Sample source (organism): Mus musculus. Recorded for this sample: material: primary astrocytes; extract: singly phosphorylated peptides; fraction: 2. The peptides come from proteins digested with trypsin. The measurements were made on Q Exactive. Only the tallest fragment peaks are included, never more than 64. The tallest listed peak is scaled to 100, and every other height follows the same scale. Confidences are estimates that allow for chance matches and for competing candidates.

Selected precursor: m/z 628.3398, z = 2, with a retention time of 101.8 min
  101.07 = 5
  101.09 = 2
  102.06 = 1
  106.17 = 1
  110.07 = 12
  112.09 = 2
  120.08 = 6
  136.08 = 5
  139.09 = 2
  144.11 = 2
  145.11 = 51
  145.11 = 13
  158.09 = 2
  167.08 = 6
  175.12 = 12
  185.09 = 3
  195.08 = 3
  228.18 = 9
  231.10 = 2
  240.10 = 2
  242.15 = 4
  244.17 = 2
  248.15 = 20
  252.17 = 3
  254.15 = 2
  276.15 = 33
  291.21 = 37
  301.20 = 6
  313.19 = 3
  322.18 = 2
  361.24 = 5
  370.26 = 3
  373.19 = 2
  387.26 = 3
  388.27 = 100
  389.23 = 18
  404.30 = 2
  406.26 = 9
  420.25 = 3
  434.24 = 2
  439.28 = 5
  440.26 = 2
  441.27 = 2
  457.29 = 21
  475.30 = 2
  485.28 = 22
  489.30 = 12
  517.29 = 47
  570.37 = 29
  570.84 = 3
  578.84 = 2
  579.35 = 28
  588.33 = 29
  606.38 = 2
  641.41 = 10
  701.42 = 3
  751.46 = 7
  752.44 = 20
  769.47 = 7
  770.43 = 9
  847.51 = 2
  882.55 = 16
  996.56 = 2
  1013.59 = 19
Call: [+144.1021]-MLQAIS[+79.9663]PK[+144.1021] - 60%; else [+144.1021]-MLQALS[+79.9663]PK[+144.1021] - 35%
These differ only by I and L, which have the same mass.
Precursor neutral mass: 1254.665 Da
Peak assignments (best match):
101.07 → imm. Q
145.11 → intact tag
242.15 → internal LQ
248.15 → a1
276.15 → b1
291.21 → y1
313.19 → internal LQA
361.24 → a2
370.26 → y2-H2O
388.27 → y2
389.23 → b2
457.29 → y3-H3PO4
489.30 → a3
517.29 → b3
570.37 → y4-H3PO4
579.35 → parent-H3PO4^2
588.33 → b4
641.41 → y5-H3PO4
701.42 → b5
769.47 → y6-H3PO4
770.43 → b6-H3PO4
882.55 → y7-H3PO4